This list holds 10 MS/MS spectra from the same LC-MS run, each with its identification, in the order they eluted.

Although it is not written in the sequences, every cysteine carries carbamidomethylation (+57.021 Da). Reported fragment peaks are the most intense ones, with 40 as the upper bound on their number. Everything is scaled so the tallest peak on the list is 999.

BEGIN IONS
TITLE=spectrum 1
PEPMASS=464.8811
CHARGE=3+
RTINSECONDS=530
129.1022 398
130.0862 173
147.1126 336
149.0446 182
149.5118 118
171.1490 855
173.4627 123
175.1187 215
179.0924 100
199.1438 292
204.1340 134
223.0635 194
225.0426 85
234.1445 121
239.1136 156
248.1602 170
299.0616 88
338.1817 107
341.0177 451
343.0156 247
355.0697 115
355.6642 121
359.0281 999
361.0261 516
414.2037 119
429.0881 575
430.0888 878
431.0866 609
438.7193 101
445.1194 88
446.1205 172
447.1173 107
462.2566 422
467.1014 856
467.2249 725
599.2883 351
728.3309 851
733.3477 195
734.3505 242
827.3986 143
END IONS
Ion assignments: y1 147.1126; y2 248.1602; y8 2+ 438.7193; b2 239.1136; y1-H2O 129.1022; y1-NH3 130.0862
Peptide call: THDYPAGHHETK [highly likely]
Calculated monoisotopic mass: 1391.6218 Da | Precursor neutral mass: 1391.621 Da

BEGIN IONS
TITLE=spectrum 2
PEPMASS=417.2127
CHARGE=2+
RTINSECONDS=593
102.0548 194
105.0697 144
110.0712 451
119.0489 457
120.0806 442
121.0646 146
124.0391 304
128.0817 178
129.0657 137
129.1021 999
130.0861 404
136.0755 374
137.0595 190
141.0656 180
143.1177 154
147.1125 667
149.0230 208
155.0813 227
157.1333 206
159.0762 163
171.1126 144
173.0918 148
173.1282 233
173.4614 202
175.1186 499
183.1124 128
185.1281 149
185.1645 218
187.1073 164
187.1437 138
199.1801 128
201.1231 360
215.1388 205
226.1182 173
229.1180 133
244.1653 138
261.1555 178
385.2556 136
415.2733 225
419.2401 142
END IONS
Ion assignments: y1 147.1125; y2 261.1555; y1-H2O 129.1021; y1-NH3 130.0861; b2-CH4SO 141.0656
Peptide call: GM(+15.99)ASPINK [highly likely]
Calculated monoisotopic mass: 832.4113 Da | Precursor neutral mass: 832.411 Da

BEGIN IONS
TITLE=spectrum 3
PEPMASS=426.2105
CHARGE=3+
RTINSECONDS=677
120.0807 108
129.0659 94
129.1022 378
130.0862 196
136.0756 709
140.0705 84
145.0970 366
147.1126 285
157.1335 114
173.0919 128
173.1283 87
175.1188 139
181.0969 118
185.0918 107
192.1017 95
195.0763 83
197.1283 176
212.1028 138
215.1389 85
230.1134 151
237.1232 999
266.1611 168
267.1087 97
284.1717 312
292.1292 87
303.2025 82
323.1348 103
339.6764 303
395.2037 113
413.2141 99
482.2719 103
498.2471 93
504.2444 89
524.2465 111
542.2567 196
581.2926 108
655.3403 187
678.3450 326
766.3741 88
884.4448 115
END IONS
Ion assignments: y1 147.1126; y2 284.1717; y3 413.2141; y4 542.2567; y5 655.3403; y7 884.4448; y1-H2O 129.1022; y1-NH3 130.0862; y2-H2O 266.1611; y3-H2O 395.2037; y4-H2O 524.2465; y6-NH3 766.3741; y8-NH3 2+ 498.2471; a2 237.1232; internal QT-H2O 212.1028; internal QT 230.1134; internal EH 267.1087; internal YQ 292.1292; imm. Y 136.0756
Peptide call: TYQTQLEEHK [almost certain]
Calculated monoisotopic mass: 1275.6095 Da | Precursor neutral mass: 1275.610 Da

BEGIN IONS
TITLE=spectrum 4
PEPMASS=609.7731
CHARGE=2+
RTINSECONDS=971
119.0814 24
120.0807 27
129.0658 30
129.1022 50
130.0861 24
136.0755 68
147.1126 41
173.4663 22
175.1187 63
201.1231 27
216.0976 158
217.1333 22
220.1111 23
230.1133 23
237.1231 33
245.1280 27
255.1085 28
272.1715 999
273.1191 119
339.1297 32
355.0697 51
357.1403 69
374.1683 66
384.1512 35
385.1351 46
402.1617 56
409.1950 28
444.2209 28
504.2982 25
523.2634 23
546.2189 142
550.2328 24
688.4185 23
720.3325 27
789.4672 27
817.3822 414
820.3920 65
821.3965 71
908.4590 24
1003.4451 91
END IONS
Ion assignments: y1 175.1187; y2 272.1715; y4 444.2209; y6 720.3325; y7 817.3822; y7 2+ 409.1950; y9 1003.4451; b2 216.0976; b3 273.1191; b4 402.1617; b3-H2O 255.1085; b4-H2O 384.1512; b4-NH3 385.1351; a4 374.1683; internal PF-CO 217.1333; internal PF 245.1280; internal PFEGD 546.2189; imm. F 120.0807
Peptide call: TNGEPFEGDPR [almost certain]
Calculated monoisotopic mass: 1217.5313 Da | Precursor neutral mass: 1217.532 Da

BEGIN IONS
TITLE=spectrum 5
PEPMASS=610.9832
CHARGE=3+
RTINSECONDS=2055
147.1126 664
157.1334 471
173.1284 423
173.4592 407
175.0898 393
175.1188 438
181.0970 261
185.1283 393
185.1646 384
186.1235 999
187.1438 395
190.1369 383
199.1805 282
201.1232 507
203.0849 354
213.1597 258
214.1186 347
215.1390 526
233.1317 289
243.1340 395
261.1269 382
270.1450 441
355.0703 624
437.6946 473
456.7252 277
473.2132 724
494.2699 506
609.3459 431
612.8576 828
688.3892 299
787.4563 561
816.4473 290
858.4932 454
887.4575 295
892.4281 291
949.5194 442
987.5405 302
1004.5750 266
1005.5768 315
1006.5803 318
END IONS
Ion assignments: y1 147.1126; y6 688.3892; y7 787.4563; b8 2+ 437.6946; b9 2+ 473.2132; y2-NH3 201.1232
Peptide call: DAHEAVHNAVVLEEVAK [highly likely]
Calculated monoisotopic mass: 1829.9272 Da | Precursor neutral mass: 1829.928 Da

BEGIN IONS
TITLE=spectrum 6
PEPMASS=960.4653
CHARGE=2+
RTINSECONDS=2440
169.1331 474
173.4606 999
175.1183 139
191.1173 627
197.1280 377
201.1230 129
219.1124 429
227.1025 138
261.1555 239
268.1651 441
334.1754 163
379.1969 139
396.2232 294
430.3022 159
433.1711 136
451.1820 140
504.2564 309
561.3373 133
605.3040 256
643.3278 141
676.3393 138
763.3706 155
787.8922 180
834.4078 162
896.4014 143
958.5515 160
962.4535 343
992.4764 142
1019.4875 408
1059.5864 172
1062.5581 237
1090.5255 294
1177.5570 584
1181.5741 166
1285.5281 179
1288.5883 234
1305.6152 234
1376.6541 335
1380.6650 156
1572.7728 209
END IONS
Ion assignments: y2 261.1555; y4 504.2564; y5 605.3040; y6 676.3393; y7 763.3706; y8 834.4078; y11 1019.4875; y12 1090.5255; y13 1177.5570; y14 1305.6152; y15 1376.6541; y17 1572.7728; b2 219.1124; y14-NH3 1288.5883; a2 191.1173; internal PV-CO 169.1331; internal PV 197.1280; internal EP 227.1025; internal PVA 268.1651; internal PVAQ 396.2232
Peptide call: AFEPVAQSAGGAASATGWNK [almost certain]
Calculated monoisotopic mass: 1918.9173 Da | Precursor neutral mass: 1918.916 Da

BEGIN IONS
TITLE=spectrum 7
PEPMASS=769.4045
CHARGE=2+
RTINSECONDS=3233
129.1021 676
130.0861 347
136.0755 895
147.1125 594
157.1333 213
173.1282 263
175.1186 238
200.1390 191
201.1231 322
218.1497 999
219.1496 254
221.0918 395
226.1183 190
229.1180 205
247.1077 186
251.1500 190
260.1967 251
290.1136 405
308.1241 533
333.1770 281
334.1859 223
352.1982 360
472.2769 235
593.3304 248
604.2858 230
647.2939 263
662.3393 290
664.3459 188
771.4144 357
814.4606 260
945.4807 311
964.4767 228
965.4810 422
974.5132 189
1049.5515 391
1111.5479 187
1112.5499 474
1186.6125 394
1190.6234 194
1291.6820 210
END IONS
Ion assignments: y1 147.1125; y2 218.1497; y3 333.1770; y5 593.3304; y9 1049.5515; y10 1186.6125; y11 2+ 662.3393; b3 352.1982; b5 604.2858; b8 945.4807; y1-H2O 129.1021; y1-NH3 130.0861; y2-H2O 200.1390; y2-NH3 201.1231; b3-H2O 334.1859
Peptide call: LTHHDILDLFDAK [almost certain]
Calculated monoisotopic mass: 1536.7936 Da | Precursor neutral mass: 1536.794 Da

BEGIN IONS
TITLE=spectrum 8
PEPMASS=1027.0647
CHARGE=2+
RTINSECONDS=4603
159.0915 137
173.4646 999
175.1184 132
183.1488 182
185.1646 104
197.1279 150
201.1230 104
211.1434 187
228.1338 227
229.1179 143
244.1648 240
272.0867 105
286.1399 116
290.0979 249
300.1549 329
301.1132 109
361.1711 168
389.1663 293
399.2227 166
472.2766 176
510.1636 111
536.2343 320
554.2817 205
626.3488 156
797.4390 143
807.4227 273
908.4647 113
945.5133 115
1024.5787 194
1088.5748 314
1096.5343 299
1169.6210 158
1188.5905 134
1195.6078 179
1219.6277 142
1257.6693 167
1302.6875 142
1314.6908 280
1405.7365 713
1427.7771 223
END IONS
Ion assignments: y4 472.2766; y11 1257.6693; y12 1314.6908; y13 1427.7771; b3 300.1549; b4 399.2227; b6 626.3488
Peptide call: GEIVQVIGPVVDVEFPLDK [highly likely]
Calculated monoisotopic mass: 2052.1143 Da | Precursor neutral mass: 2052.115 Da

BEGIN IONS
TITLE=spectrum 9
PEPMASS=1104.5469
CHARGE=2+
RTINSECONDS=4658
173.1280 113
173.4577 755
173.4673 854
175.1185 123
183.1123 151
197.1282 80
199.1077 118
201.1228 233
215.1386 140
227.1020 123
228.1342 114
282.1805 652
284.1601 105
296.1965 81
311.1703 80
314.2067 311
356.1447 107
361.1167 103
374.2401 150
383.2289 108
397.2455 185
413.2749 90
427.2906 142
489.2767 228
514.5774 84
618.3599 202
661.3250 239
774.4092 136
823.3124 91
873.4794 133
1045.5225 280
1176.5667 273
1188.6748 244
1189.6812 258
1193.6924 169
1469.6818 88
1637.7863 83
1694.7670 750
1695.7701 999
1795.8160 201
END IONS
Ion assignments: y1 175.1185; y4 489.2767; y6 661.3250; y7 774.4092; y8 873.4794; y10 1045.5225; y11 1176.5667; y15 1694.7670; y16 1795.8160; b2 201.1228; b4 413.2749; b2-H2O 183.1123; b3-H2O 282.1805; a2 173.1280; internal TVI-H2O 296.1965; internal TVI 314.2067; internal PEE 356.1447; y15 M+1 1695.7701
Peptide call: VTVITPEEYMGDVIGDLNSR [almost certain]
Calculated monoisotopic mass: 2207.0780 Da | Precursor neutral mass: 2207.079 Da

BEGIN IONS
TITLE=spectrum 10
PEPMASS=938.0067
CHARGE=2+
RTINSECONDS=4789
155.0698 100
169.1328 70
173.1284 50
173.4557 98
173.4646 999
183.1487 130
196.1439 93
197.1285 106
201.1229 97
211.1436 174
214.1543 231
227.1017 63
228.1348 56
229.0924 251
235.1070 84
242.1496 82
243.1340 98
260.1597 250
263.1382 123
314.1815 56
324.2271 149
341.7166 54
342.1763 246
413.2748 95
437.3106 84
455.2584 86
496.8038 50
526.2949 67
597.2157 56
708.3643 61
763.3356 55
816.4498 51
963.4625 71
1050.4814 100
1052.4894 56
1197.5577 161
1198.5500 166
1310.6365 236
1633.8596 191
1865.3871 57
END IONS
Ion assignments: y6 763.3356; y8 963.4625; y9 1050.4814; y10 1197.5577; y11 1310.6365; y14 1633.8596; b2 242.1496; a2 214.1543; internal IPL 324.2271; internal IPLI 437.3106
Peptide call: QIPLIIFSSLVNDEMR [highly likely]
Calculated monoisotopic mass: 1873.9972 Da | Precursor neutral mass: 1873.999 Da

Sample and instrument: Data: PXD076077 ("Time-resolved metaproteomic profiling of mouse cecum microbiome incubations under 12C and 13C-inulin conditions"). The digesting enzyme was trypsin. Note that the data were acquired on Orbitrap Fusion with HCD fragmentation.